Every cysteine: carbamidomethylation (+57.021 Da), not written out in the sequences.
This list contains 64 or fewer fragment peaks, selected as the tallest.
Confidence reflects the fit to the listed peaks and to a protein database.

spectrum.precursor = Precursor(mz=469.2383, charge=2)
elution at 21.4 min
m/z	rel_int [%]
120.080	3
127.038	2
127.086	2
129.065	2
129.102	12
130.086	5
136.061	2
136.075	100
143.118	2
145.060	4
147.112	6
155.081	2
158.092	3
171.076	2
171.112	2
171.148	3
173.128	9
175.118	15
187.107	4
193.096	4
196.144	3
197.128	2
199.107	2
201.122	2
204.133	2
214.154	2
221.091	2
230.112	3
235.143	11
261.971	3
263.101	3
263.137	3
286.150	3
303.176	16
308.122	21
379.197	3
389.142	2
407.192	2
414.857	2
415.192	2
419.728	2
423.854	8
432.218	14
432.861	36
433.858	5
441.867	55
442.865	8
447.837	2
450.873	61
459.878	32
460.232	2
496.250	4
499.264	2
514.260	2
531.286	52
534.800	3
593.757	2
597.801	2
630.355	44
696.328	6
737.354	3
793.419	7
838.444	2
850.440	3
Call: SGYVVEQR
Confidence in the match: 0.99
PTMs: none | Monoisotopic mass: 936.4665 Da | From protein: Titin (Ttn, A2ASS6) | Species: Mus musculus | Residues the ladder does not order: none
Marked peaks: 136.075 is imm(Y), 145.060 is b2, 158.092 is y1-NH3, 175.118 is y1, 193.096 is int(GY-CO), 221.091 is int(GY), 235.143 is int(YV-CO), 263.137 is int(YV), 286.150 is y2-NH3, 303.176 is y2, 308.122 is b3, 379.197 is a4, 407.192 is b4, 415.192 is y3-NH3, 432.218 is y3, 460.232 is precursor-H2O 2+, 514.260 is y4-NH3, 531.286 is y4, 630.355 is y5, 793.419 is y6, 850.440 is y7

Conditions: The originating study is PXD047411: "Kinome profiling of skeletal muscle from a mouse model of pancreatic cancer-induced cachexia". Taxonomy: Mus musculus. Experimental condition: strain: C57BL/6J; material: quadriceps muscle; extract: multiplexed kinase inhibitor bead enrichment. Proteins were subjected to digestion with trypsin. These are HCD spectra acquired on Q Exactive HF.